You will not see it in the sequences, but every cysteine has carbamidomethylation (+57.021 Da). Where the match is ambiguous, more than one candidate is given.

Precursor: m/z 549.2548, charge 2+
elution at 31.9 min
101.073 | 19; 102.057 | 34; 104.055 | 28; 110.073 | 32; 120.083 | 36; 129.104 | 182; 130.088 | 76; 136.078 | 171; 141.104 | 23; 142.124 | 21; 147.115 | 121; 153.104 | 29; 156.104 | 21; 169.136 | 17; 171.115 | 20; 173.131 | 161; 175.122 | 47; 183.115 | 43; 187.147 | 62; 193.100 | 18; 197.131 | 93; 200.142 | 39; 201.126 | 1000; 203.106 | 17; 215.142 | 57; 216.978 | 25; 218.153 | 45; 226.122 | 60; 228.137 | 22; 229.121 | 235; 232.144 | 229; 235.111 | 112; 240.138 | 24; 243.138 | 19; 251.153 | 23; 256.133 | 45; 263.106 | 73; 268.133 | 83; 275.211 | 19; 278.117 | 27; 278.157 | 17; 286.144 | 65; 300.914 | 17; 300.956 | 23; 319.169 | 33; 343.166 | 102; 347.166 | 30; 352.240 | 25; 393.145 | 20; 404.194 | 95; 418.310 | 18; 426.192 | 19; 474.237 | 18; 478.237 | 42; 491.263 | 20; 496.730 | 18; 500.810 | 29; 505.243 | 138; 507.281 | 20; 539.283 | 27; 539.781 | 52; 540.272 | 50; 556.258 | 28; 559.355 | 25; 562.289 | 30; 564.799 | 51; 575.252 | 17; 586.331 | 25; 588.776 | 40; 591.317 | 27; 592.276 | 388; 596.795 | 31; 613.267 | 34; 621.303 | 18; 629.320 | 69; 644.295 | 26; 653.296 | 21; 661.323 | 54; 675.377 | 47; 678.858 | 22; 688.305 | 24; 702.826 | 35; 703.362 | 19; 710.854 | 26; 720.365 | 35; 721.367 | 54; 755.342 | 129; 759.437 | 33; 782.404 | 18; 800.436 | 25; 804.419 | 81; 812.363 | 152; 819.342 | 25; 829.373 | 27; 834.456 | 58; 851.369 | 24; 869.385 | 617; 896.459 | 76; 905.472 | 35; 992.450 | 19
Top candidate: DLGGYSTGDGR (high)
Theoretical neutral mass: 1096.4785 Da; Error: +15.0 ppm; Matched intensity: 53%; Source protein: Tyrosine-protein phosphatase (RAK27_10995, A0AAW9K7F6); Position in protein: 12-22; Protein's organism: Carnobacterium maltaromaticum; Residues whose order the peaks leave open: D1-L2, G8-D9
Ions assigned:
136.08 immonium Y
171.12 int. LG
175.12 y1
201.13 a2
228.14 int. LGG
229.12 b2
232.14 y2
268.13 b3-H2O
278.12 int. GGY
286.14 b3
343.17 b4
404.19 y4
426.19 y9-H2O++
505.24 y5
575.25 b6-H2O
592.28 y6
755.34 y7
812.36 y8
851.37 y9-H2O
869.39 y9

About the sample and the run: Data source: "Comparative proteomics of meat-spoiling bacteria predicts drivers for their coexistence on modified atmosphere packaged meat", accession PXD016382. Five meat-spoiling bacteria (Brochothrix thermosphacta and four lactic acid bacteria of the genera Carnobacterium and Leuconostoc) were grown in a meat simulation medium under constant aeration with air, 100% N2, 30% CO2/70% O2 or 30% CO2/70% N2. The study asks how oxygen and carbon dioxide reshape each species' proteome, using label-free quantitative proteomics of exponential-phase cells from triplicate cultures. Conditions of this sample: material: bacterial cells; medium: meat simulation medium; time: exponential growth phase. Enzyme: trypsin. Precursors were fragmented using HCD; instrument: Q Exactive HF-X.